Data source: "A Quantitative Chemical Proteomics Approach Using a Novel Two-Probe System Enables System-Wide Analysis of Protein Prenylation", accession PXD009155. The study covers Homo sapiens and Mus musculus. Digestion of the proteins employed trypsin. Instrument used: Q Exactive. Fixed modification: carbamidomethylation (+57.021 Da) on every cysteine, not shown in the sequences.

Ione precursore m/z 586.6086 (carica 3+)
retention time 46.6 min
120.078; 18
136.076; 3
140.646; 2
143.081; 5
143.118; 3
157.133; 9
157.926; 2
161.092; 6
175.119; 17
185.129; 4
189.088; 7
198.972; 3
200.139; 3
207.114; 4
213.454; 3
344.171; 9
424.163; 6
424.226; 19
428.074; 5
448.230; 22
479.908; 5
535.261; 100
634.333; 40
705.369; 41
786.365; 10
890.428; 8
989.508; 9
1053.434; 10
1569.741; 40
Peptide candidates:
#1 STTDRESFEAVSSWR [0.90]
Chemical formula: C74H112N22O28; Calculated mass: 1756.8016 Da; Mass error: +1.3 ppm; Explained intensity: 75%; Bond coverage: 6 of 14; Protein: Ras-related protein Rab-23 (RAB23, Q9ULC3); Protein positions: 90-104; Cleavage: one end was not made by the enzyme; Order not shown by the fragments: S1-T2, T3-E9, S13-W14
Peaks accounted for: 120.078 (imm. F); 161.092 (a2); 175.119 (y1); 189.088 (b2); 344.171 (y2-17); 448.230 (y3); 535.261 (y4); 634.333 (y5); 705.369 (y6); 1053.434 (b9); 1569.741 (y13)